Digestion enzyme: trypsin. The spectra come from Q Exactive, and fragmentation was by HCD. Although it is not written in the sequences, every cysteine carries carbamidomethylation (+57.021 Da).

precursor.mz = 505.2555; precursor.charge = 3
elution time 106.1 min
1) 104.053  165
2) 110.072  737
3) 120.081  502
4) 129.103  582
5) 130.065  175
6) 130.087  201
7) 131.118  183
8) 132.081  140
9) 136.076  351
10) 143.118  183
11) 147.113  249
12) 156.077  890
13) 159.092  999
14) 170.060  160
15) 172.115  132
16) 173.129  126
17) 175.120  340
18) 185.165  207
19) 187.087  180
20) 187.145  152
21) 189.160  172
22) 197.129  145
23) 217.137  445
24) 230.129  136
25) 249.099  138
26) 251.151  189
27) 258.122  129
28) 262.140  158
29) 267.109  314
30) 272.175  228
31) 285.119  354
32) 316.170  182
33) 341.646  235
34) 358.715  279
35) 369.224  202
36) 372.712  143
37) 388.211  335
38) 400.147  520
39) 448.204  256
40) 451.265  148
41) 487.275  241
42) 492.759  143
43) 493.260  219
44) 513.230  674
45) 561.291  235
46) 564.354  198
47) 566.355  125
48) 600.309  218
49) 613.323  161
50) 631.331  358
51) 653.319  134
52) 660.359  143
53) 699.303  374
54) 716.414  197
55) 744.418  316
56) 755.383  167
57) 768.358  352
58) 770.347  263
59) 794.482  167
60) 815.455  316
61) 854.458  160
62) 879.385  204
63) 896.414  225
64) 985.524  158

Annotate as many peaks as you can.
156.077 y1 | 285.119 y2 | 400.147 y3 | 513.230 y4 | 699.303 y5 | 770.347 y6 | 251.151 b2 | 388.211 b3 | 487.275 b4 | 631.331 b6 | 316.170 b6(2+) | 744.418 b7 | 372.712 b7(2+) | 815.455 b8 | 267.109 y2-H2O | 613.323 b6-H2O | 230.129 int AW-CO | 258.122 int AW | 110.072 Imm-H | 159.092 Imm-W

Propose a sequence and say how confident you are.
LHHVSGLAWLDEH (99%)

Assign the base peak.
Peak m/z 159.092 -> Imm-W: the immonium ion of tryptophan.

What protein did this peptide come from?
WD repeat-containing protein 1 (WDR1, O93277, Gallus gallus), residues 578 to 590.

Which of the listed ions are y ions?
y1, y2, y3, y4, y5 and y6.